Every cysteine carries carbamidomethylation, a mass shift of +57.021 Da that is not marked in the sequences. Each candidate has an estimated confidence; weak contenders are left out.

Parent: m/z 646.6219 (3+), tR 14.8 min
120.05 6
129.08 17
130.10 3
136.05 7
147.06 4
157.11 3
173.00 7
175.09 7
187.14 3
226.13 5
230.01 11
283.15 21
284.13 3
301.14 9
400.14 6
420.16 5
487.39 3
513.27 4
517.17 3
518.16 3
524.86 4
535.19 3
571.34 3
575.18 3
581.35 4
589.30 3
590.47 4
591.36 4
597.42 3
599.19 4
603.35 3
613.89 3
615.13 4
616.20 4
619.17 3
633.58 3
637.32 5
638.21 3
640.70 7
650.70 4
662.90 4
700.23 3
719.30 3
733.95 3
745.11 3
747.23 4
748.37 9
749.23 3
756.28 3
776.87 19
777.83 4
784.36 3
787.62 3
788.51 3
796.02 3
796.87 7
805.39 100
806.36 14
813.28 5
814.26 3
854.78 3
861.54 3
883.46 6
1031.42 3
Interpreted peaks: y1+ +R = 175.09, y3+ +NM = 420.16, y4+ +D = 535.19, y9++ = 581.35, y10++ +Y = 662.90, y12++ +GN = 748.37, y13++ +G = 776.87, y14++ +G = 805.39, y16++ +GV = 883.46, b2+ +GD = 173.00, b3+ +G = 230.01, y1-H2O+ = 157.11, y4-H2O+ = 517.17, y8-NH3+ = 1031.42, a4+ = 301.14, imm Y = 136.05
Proposed sequence: GDGVGGGNYLNNERDNMR - 0.99
Theoretical neutral mass: 1936.8446 Da; Protein match: Splicing factor U2af 38 kDa subunit (U2af38, Q94535); Organism: Drosophila melanogaster; Neutral mass: 1936.844 Da; Order not shown by the fragments: G1-D2, G7-N8, L10-R14, N16-M17

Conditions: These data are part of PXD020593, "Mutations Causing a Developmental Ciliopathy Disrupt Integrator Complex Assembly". Species in the dataset: Drosophila melanogaster and Homo sapiens. Sample conditions: strain: S2. Cleavage enzyme: trypsin. The instrument in this experiment was Orbitrap Fusion. Fragment tolerance: 0.5 m/z.